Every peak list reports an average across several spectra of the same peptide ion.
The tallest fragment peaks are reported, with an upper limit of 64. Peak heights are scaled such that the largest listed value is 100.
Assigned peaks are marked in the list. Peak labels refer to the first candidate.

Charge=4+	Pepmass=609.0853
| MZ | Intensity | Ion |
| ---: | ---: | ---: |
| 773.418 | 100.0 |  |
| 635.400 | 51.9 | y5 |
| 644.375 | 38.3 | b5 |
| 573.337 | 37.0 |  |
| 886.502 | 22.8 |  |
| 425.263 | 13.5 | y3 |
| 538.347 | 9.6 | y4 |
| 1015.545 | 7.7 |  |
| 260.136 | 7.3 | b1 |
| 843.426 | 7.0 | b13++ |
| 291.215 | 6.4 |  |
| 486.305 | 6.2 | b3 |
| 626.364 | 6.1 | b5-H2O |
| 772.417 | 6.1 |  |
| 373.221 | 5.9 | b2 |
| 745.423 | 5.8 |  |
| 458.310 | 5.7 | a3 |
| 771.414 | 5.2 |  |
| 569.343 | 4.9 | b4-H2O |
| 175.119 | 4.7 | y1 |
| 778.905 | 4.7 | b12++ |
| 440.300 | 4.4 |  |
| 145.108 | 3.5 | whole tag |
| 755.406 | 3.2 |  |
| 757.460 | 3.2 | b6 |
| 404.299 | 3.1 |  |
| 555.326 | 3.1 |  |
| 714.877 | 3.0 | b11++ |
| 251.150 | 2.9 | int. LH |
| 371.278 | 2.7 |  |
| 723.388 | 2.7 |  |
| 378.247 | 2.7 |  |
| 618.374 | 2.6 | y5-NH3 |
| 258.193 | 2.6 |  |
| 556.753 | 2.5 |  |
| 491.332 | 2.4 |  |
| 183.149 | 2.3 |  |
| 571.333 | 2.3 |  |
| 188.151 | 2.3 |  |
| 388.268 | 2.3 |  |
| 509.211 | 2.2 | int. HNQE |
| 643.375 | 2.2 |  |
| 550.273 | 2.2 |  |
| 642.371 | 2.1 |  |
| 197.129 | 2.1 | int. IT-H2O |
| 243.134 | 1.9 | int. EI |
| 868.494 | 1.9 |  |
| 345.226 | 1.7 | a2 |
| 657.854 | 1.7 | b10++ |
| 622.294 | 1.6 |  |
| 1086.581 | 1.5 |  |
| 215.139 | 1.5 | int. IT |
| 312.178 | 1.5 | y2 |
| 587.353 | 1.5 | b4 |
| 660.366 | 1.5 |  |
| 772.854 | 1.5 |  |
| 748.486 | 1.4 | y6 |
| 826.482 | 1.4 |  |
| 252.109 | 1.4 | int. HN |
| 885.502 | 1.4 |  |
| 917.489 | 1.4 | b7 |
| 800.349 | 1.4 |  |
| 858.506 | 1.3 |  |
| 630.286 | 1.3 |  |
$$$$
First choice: (itraq4)-DIITGLC(cam)FLHNQEIPIIHR
Estimated confidence: 0.99
Monoisotopic mass: 2432.3120 Da
Backbone bonds with an ion: 16 of 18
Residues the ladder does not order: F8-H10

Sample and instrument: Derived from Plasmodium falciparum. The experiment used HCD for fragmentation.